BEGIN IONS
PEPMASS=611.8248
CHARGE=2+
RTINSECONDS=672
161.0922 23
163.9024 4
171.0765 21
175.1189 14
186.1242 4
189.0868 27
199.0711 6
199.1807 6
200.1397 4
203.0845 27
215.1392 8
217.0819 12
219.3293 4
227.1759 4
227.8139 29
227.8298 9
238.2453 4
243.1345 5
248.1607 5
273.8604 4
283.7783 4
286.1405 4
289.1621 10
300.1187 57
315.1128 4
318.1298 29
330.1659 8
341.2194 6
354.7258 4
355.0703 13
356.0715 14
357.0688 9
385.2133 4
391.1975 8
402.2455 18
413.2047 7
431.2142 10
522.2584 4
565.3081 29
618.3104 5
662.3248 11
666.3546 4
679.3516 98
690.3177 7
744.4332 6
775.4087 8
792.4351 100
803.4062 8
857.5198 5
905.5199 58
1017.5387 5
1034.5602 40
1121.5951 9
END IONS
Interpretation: TSELLNYLNR
Confidence: secure
Could also be: none
Modifications: none | Chemical formula: C53H87N15O18 | Share of listed intensity explained: 77% | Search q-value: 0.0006 | Measured neutral mass: 1221.635 Da | Stretches of unproven order: none
Assignments:
- a2, 161.0922
- b2-H2O, 171.0765
- y1, 175.1189
- b2, 189.0868
- internal SE-H2O, 199.0711
- internal LL-CO, 199.1807
- internal EL-CO, 215.1392
- internal SE, 217.0819
- internal LL, 227.1759
- internal EL, 243.1345
- y2, 289.1621
- b3-H2O, 300.1187
- b3, 318.1298
- internal SEL, 330.1659
- internal LLN, 341.2194
- internal LNY, 391.1975
- y3, 402.2455
- b4-H2O, 413.2047
- b4, 431.2142
- y4, 565.3081
- y5-NH3, 662.3248
- y5, 679.3516
- y6-NH3, 775.4087
- y6, 792.4351
- y7, 905.5199
- y8-NH3, 1017.5387
- y8, 1034.5602
- y9, 1121.5951

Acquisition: The enzyme used for digestion was trypsin. MS instrument: Orbitrap Exploris 240.